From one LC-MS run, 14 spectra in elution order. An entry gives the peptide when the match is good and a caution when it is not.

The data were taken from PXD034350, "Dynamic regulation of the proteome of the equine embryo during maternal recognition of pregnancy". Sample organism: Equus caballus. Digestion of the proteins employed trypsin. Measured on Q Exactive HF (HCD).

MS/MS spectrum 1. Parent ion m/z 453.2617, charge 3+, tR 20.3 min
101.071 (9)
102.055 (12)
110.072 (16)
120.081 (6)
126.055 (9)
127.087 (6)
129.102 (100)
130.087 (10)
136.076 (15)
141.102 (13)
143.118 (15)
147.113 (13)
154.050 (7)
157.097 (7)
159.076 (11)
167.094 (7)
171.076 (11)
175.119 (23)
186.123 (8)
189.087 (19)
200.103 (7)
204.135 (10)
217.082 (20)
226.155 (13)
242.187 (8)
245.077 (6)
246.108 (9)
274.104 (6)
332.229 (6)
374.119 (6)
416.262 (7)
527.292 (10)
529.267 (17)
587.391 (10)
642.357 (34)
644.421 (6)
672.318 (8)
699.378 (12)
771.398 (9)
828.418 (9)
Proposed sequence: LKD(cam)EEVAQLKK, 0.10; else LKDE(cam)EVAQLKK, 0.10; else LKDEE(cam)VAQLKK, 0.10
Measured neutral mass: 1356.763 Da
Interpreted peaks for the first candidate: 147.113 = y_1 | 587.391 = y_5 | 242.187 = b_2 | 672.318 = b_5 | 771.398 = b_6 | 129.102 = y_1-18 | 130.087 = y_1-17 | 101.071 = immonium Q | 102.055 = immonium E

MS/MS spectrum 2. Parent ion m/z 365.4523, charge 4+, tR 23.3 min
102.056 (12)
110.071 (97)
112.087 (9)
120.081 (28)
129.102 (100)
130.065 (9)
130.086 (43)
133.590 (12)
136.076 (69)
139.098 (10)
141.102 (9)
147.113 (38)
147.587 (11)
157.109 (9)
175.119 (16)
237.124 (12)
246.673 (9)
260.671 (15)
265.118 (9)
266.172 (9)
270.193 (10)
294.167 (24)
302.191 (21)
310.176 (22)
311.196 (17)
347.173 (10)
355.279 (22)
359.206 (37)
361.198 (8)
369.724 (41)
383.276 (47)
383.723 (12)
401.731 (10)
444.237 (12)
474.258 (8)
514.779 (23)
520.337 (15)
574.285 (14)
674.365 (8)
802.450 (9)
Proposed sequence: (carb)-MKKPEAIRWEK, 0.35
Measured neutral mass: 1457.780 Da
Interpreted peaks: 147.113 = y_1 | 802.450 = y_6 | 401.731 = y_6^2+ | 514.779 = y_8^2+ | 129.102 = y_1-18 | 130.086 = y_1-17 | 361.198 = precursor-17^4+ | 102.056 = immonium E | 112.087 = immonium R-17

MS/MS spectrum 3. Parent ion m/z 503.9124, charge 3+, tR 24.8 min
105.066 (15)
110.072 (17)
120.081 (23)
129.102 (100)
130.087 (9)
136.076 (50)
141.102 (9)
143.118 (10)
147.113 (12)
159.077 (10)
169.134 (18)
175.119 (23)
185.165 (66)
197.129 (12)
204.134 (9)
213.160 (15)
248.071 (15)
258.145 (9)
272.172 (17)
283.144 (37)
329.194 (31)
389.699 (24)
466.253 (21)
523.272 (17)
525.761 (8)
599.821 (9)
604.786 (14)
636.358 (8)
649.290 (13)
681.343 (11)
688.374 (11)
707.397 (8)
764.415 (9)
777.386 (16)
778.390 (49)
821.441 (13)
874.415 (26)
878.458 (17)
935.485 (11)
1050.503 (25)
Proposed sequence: VISC(cam)DGGGGALGH(cam)PR, 0.75
Measured neutral mass: 1508.715 Da
Interpreted peaks: 175.119 = y_1 | 272.172 = y_2 | 466.253 = y_3 | 523.272 = y_4 | 636.358 = y_5 | 707.397 = y_6 | 764.415 = y_7 | 821.441 = y_8 | 878.458 = y_9 | 935.485 = y_10 | 1050.503 = y_11 | 525.761 = y_11^2+ | 649.290 = y_13^2+ | 213.160 = b_2 | 185.165 = a_2 | 110.072 = immonium H

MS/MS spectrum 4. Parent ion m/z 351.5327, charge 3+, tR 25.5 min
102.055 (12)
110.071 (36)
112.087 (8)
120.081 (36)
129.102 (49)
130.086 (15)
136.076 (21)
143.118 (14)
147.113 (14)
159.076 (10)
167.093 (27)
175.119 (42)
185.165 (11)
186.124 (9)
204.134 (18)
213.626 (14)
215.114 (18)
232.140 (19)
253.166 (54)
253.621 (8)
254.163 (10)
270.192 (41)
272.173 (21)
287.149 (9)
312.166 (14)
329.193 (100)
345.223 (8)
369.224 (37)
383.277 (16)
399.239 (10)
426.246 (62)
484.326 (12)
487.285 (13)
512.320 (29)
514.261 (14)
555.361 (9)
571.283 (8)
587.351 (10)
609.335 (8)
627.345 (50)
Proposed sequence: unassigned
Measured neutral mass: 1051.576 Da

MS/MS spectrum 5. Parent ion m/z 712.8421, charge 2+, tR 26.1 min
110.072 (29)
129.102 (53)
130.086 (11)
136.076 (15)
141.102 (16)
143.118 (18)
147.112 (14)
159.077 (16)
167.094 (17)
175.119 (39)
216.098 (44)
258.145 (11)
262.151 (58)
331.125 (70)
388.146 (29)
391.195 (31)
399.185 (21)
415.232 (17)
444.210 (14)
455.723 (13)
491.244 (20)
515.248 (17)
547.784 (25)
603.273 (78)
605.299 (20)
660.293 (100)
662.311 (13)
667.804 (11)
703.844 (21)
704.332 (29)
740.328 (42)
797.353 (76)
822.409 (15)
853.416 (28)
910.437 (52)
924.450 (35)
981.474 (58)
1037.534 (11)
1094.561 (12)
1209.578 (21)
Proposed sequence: TNDLALH(cam)PDESR, 0.70
Measured neutral mass: 1423.670 Da
Interpreted peaks: 175.119 = y_1 | 262.151 = y_2 | 391.195 = y_3 | 603.273 = y_5 | 797.353 = y_6 | 399.185 = y_6^2+ | 910.437 = y_7 | 455.723 = y_7^2+ | 981.474 = y_8 | 491.244 = y_8^2+ | 1094.561 = y_9 | 547.784 = y_9^2+ | 1209.578 = y_10 | 605.299 = y_10^2+ | 216.098 = b_2 | 331.125 = b_3 | 444.210 = b_4 | 515.248 = b_5 | 822.409 = b_7 | 703.844 = precursor-18^2+ | 704.332 = precursor-17^2+ | 110.072 = immonium H

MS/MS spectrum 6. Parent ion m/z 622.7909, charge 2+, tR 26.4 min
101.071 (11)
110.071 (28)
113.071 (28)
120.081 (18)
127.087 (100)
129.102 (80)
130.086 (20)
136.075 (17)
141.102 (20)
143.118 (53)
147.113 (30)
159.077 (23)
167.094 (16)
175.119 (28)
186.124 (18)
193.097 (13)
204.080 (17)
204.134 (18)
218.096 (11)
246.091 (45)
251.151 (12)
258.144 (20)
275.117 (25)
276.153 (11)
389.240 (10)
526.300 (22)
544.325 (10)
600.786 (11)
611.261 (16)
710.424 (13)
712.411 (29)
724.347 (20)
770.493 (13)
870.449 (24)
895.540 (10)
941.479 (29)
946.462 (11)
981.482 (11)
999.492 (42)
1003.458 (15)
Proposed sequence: (carb)-AMEC(cam)ALHLEK, 0.65
Measured neutral mass: 1243.567 Da
Interpreted peaks: 147.113 = y_1 | 276.153 = y_2 | 389.240 = y_3 | 526.300 = y_4 | 710.424 = y_6 | 870.449 = y_7 | 999.492 = y_8 | 246.091 = b_2 | 129.102 = y_1-18 | 130.086 = y_1-17 | 258.144 = y_2-18 | 981.482 = y_8-18 | 218.096 = a_2 | 110.071 = immonium H

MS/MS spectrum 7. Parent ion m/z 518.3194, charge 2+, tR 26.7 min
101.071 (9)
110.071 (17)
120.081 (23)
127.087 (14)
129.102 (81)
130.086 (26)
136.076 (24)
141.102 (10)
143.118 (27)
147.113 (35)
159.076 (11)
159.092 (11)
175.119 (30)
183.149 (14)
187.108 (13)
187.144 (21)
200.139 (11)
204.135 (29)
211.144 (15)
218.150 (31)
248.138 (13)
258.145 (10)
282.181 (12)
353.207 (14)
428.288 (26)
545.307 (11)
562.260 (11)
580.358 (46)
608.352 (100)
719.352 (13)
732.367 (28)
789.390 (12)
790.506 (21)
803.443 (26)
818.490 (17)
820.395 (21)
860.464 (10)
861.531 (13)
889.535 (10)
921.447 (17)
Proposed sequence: (cam)-RSPPIPLAK, 0.60
Measured neutral mass: 1034.624 Da
Interpreted peaks: 147.113 = y_1 | 218.150 = y_2 | 428.288 = y_4 | 248.138 = b_4^2+ | 608.352 = b_5 | 353.207 = b_6^2+ | 818.490 = b_7 | 889.535 = b_8 | 129.102 = y_1-18 | 130.086 = y_1-17 | 200.139 = y_2-18 | 580.358 = a_5 | 861.531 = a_8 | 282.181 = int. PLA

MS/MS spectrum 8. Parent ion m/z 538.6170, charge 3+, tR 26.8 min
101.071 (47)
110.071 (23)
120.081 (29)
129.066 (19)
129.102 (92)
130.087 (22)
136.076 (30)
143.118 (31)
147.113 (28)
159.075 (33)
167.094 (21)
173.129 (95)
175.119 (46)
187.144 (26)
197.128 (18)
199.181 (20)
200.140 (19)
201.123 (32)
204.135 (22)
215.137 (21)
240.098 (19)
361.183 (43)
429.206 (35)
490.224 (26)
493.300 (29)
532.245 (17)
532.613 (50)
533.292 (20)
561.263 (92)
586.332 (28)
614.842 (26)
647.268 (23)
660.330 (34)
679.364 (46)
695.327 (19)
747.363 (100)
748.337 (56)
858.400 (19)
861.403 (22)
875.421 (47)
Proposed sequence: QQEGE(cam)SRLNLVQR, 0.35
Measured neutral mass: 1612.829 Da
Interpreted peaks: 175.119 = y_1 | 493.300 = y_8^2+ | 586.332 = y_9^2+ | 614.842 = y_10^2+ | 679.364 = y_11^2+ | 240.098 = b_2-17 | 101.071 = a_1 | 532.613 = precursor-18^3+

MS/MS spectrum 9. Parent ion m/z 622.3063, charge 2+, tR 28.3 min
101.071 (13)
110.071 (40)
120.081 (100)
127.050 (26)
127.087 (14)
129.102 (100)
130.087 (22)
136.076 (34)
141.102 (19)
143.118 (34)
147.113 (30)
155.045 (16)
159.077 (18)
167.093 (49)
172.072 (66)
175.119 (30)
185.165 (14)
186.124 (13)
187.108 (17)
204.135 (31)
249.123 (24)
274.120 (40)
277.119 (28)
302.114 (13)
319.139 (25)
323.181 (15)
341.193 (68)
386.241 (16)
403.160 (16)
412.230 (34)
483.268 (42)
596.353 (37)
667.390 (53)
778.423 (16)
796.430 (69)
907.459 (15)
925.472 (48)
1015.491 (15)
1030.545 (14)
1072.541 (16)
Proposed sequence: GNFEEALAAH(cam)K, 0.75
Measured neutral mass: 1242.598 Da
Interpreted peaks: 147.113 = y_1 | 341.193 = y_2 | 412.230 = y_3 | 483.268 = y_4 | 596.353 = y_5 | 667.390 = y_6 | 796.430 = y_7 | 925.472 = y_8 | 1072.541 = y_9 | 172.072 = b_2 | 319.139 = b_3 | 129.102 = y_1-18 | 130.087 = y_1-17 | 323.181 = y_2-18 | 778.423 = y_7-18 | 907.459 = y_8-18 | 155.045 = b_2-17 | 302.114 = b_3-17 | 249.123 = int. FE-28 | 277.119 = int. FE | 110.071 = immonium H | 120.081 = immonium F

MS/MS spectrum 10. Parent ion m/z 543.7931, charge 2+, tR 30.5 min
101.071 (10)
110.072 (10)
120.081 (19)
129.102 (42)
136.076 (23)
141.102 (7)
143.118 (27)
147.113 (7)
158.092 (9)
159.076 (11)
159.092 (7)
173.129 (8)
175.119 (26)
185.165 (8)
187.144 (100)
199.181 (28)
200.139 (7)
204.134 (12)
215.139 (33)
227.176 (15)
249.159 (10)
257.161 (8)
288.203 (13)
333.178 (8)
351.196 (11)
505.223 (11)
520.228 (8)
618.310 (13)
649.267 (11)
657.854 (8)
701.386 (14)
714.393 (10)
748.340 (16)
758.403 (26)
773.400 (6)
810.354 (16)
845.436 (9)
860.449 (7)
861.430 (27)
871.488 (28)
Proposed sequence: AAVNLLGDE(cam)K, 0.40
Measured neutral mass: 1085.572 Da
Interpreted peaks: 147.113 = y_1 | 333.178 = y_2 | 505.223 = y_4 | 618.310 = y_5 | 845.436 = y_7 | 129.102 = y_1-18

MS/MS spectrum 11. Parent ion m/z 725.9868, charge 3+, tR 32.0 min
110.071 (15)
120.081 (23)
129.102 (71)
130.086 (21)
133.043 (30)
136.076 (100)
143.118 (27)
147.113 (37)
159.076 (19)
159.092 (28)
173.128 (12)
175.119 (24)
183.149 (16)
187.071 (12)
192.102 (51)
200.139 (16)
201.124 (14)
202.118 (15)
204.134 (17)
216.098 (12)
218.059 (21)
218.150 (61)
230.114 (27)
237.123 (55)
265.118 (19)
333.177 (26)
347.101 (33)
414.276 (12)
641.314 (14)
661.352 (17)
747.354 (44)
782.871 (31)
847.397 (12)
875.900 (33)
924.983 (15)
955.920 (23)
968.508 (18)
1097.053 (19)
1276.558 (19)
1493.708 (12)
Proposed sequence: YTC(cam)GEAPDYDRSQWLDAK via the M+1 peak, 0.99
Modified residues: carbamidomethylation on C3
Measured neutral mass: 2174.939 Da (M+1 peak)
Interpreted peaks: 147.113 = y_1 | 218.150 = y_2 | 333.177 = y_3 | 641.314 = y_10^2+ | 1493.708 = y_12 | 747.354 = y_12^2+ | 782.871 = y_13^2+ | 847.397 = y_14^2+ | 875.900 = y_15^2+ | 955.920 = y_16^2+ | 265.118 = b_2 | 129.102 = y_1-18 | 130.086 = y_1-17 | 200.139 = y_2-18 | 201.124 = y_2-17 | 237.123 = a_2 | 159.076 = int. GE-28 | 187.071 = int. GE | 216.098 = int. SQ | 218.059 = int. C(cam)G | 347.101 = int. C(cam)GE | 133.043 = immonium C(cam) | 136.076 = immonium Y | 159.092 = immonium W

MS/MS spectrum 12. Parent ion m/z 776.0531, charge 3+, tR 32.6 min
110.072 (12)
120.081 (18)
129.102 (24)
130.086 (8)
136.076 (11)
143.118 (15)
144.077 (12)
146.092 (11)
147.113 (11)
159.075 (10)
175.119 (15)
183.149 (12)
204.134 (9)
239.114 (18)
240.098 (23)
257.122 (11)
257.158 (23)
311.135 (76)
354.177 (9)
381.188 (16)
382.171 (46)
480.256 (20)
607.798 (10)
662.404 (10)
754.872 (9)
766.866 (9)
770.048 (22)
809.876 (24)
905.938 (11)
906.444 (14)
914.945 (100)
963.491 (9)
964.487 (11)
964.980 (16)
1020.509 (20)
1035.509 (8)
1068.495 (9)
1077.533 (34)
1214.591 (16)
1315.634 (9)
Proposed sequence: QQAAVPLSSETHGGE(cam)DVAVFAR, 0.35; else QQAAVPLSSETHGGED(cam)VAVFAR, 0.35
Measured neutral mass: 2325.137 Da
Interpreted peaks for the first candidate: 175.119 = y_1 | 662.404 = y_6 | 963.491 = y_8 | 1020.509 = y_9 | 1077.533 = y_10 | 1214.591 = y_11 | 607.798 = y_11^2+ | 1315.634 = y_12 | 809.876 = y_15^2+ | 914.945 = y_17^2+ | 964.487 = y_18^2+ | 1035.509 = y_20^2+ | 257.122 = b_2 | 905.938 = y_17-18^2+ | 239.114 = b_2-18 | 240.098 = b_2-17 | 311.135 = b_3-17 | 381.188 = b_4-18 | 382.171 = b_4-17 | 480.256 = b_5-18 | 770.048 = precursor-18^3+ | 110.072 = immonium H | 120.081 = immonium F | 906.444 = y_17-18^2+ M+1 | 964.980 = y_18^2+ M+1

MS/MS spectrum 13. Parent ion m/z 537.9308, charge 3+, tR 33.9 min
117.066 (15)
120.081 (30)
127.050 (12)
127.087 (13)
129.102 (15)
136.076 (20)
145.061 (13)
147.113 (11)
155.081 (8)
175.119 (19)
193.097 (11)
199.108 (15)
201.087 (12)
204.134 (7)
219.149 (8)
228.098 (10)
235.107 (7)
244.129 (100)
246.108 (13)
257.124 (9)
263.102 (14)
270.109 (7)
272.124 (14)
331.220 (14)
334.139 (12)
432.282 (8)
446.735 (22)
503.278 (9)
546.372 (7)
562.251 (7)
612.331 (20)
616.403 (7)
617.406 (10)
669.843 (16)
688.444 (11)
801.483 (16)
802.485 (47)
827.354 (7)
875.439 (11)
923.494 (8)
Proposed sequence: (cam)-SEDFALPSYVDRR, 0.65; else SE(cam)DFALPSYVDRR, 0.20
Measured neutral mass: 1610.771 Da
Interpreted peaks for the first candidate: 175.119 = y_1 | 331.220 = y_2 | 446.735 = y_7^2+ | 503.278 = y_8^2+ | 612.331 = y_10^2+ | 669.843 = y_11^2+ | 145.061 = b_1 | 875.439 = y_7-17 | 117.066 = a_1 | 246.108 = a_2 | 334.139 = int. DFA | 562.251 = int. PSYVD | 120.081 = immonium F | 136.076 = immonium Y

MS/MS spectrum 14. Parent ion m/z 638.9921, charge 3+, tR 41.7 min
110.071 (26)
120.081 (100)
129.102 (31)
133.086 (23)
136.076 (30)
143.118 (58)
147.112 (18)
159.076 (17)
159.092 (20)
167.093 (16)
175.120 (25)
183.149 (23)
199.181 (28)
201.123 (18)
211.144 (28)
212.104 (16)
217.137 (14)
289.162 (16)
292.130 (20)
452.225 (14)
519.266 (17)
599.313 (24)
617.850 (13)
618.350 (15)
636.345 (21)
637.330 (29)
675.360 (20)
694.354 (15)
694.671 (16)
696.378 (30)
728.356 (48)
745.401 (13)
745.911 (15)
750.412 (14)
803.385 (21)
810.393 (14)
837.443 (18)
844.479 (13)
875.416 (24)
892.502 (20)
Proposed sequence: DRLVDEFTTSLTNFQK via the M+1 peak, 0.90
Modified residues: none
Measured neutral mass: 1913.954 Da (M+1 peak)
Interpreted peaks: 147.112 = y_1 | 637.330 = y_5 | 750.412 = y_6 | 837.443 = y_7 | 599.313 = b_5 | 728.356 = b_6 | 875.416 = b_7 | 129.102 = y_1-18 | 120.081 = immonium F